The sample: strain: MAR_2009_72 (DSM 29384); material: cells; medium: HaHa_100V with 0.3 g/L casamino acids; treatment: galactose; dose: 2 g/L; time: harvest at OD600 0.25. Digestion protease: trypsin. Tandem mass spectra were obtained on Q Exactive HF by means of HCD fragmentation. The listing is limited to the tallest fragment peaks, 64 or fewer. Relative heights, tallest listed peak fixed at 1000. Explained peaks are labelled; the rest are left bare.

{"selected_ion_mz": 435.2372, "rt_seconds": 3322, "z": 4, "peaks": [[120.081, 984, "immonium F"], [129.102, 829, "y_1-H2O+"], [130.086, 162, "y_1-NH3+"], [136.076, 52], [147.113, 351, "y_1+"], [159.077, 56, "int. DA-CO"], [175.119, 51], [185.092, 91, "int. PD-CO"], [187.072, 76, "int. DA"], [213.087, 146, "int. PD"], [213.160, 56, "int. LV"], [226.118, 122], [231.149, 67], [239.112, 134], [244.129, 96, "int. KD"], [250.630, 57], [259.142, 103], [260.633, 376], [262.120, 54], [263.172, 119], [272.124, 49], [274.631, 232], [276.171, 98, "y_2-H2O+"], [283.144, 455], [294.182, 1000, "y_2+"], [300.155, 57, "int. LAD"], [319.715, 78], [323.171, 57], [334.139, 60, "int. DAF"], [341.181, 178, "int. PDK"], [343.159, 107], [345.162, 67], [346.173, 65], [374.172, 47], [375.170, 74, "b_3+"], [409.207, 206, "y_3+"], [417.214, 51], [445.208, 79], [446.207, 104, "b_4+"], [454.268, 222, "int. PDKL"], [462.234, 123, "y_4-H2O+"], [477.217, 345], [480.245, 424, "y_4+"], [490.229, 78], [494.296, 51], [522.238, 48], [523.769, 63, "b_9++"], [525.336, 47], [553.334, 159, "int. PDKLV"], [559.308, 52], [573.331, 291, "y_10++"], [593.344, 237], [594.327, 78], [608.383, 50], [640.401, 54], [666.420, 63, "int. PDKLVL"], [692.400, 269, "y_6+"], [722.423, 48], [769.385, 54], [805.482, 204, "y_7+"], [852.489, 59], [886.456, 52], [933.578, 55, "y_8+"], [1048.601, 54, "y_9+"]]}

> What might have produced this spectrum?
1. MKDAFPDKLVLADFK: 99%

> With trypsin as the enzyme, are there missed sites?
The enzyme failed to cut after K2 and K8, giving a count of 2.

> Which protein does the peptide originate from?
3-hexulose-6-phosphate synthase (SAMN05192545_1345, A0ABY0UBX5, Maribacter dokdonensis), residues 48 to 62.

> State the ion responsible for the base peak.
That peak, m/z 294.182, is y_2+: the last 2 residues (FK), charge 1+.